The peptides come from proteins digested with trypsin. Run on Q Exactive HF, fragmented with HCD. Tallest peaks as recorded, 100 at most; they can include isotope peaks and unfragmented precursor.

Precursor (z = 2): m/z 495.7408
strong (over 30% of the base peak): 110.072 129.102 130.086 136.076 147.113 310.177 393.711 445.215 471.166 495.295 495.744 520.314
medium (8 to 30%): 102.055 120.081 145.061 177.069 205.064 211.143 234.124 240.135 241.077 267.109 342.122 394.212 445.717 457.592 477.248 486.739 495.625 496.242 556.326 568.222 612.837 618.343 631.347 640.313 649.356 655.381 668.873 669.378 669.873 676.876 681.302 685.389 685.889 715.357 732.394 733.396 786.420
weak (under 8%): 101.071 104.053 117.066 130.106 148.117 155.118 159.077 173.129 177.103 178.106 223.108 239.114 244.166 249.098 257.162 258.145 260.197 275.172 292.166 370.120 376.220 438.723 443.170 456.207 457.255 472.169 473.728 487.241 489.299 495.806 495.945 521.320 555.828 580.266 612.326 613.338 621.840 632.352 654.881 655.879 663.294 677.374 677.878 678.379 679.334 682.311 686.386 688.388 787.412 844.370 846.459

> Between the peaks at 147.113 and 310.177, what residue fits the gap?
The gap equals 163.064 and corresponds to tyrosine (Y), which has a residue mass of 163.063.

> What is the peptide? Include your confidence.
* TCHEPLYK - 0.99

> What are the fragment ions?
147.113 (y1), 310.177 (y2), 520.314 (y4), 649.356 (y5), 786.420 (y6), 393.711 (y6++), 445.215 (y7++), 205.064 (b2), 342.122 (b3), 471.166 (b4), 568.222 (b5), 681.302 (b6), 844.370 (b7), 129.102 (y1-H2O), 130.086 (y1-NH3), 292.166 (y2-H2O), 631.347 (y5-H2O), 663.294 (b6-H2O), 177.069 (a2), 443.170 (a4), 486.739 (parent-H2O++), 211.143 (int(PL)), 239.114 (int(HE-CO)), 241.077 (int(CH)), 249.098 (int(HE-H2O)), 267.109 (int(HE)), 370.120 (int(CHE)), 477.248 (int(HEPL)), 102.055 (Imm-E), 110.072 (Imm-H), 136.076 (Imm-Y), 130.106 (y1-H2O isotope), 148.117 (y1 isotope), 394.212 (y6++ isotope), 445.717 (y7++ isotope), 472.169 (b4 isotope), 487.241 (parent-H2O++ isotope), 521.320 (y4 isotope), 632.352 (y5-H2O isotope), 682.311 (b6 isotope)

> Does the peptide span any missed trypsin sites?
Missed sites: 0.

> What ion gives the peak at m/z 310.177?
m/z 310.177 is assigned as y2, that is, the last 2 residues (YK), charge 1+.